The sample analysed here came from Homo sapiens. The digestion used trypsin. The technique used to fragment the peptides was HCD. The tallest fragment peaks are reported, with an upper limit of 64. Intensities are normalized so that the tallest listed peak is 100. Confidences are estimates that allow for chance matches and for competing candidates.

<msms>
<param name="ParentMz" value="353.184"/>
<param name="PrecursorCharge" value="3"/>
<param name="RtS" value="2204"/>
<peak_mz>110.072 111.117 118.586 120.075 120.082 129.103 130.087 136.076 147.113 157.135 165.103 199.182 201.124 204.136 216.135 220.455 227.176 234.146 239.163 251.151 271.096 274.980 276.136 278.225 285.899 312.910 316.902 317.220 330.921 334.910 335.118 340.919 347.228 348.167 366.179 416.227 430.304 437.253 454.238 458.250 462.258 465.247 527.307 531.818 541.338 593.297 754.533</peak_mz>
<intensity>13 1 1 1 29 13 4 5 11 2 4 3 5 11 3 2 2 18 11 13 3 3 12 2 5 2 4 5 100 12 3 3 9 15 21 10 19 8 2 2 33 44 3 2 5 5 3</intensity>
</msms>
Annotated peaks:
- 147.113: y1 +K
- 234.146: y2 +S
- 347.228: y3 +L
- 462.258: y4 +D
- 593.297: y5 +M
- 251.151: b2 +HL
- 366.179: b3 +D
- 465.247: b4 +V
- 129.103: y1-H2O
- 130.087: y1-NH3
- 216.135: y2-H2O
- 348.167: b3-H2O
- 437.253: a4
- 110.072: imm H
Peptide candidates:
1. HLDVMDLSK | 0.99
Mods: none
Monoisotopic mass: 1056.5274 Da
Intensity explained: 43%
Bonds covered: 7 of 8
Protein: Leucine-rich repeat-containing protein 57 (LRRC57, Q8N9N7)
Protein positions: 132-140
Organism: Homo sapiens
Neutral mass: 1056.530 Da
Residues the ladder does not order: H1-L2